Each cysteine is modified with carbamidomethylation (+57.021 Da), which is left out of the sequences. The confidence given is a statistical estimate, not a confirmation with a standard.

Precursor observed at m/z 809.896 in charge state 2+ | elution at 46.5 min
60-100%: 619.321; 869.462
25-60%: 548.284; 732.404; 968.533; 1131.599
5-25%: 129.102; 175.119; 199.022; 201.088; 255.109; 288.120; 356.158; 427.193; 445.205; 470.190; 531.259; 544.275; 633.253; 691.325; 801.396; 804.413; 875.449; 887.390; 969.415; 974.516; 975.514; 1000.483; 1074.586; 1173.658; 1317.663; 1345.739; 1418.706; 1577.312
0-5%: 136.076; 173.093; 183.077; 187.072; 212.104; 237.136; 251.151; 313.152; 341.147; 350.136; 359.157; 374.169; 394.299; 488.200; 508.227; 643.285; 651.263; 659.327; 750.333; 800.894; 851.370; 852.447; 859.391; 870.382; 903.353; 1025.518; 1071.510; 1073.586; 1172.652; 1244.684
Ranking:
1. EATGEYVHIAPFER, firm
Mods: none
Theoretical neutral mass: 1617.7787 Da
From protein: Uncharacterized protein (TPHV1_300019, A0A0B7GV27)
Neutral mass: 1617.777 Da
Ions assigned:
y1 +R 175.12
y4 +PFE 548.28
y5 +A 619.32
y6 +I 732.40
y7 +H 869.46
y8 +V 968.53
y9 +Y 1131.60
y11 +GE 1317.66
y12 +T 1418.71
b2 +EA 201.09
b4 +TG 359.16
b5 +E 488.20
b6 +Y 651.26
b7 +V 750.33
b8 +H 887.39
b9 +I 1000.48
b10 +A 1071.51
y4-17 531.26
b2-18 183.08
b4-18 341.15
b5-18 470.19
b6-18 633.25
a2 173.09
a8 859.39
precursor-18(2+) 800.89
int GE 187.07
int VH 237.14
int HI 251.15
int TGE 288.12
int GEY 350.14
int PFE 374.17
immonium Y 136.08

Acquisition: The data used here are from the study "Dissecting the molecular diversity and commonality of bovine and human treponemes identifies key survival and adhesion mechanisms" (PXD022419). Sample details: organism: Treponema phagedenis; material: cell pellet. The peptides come from proteins digested with trypsin. The peptides were measured on Q Exactive.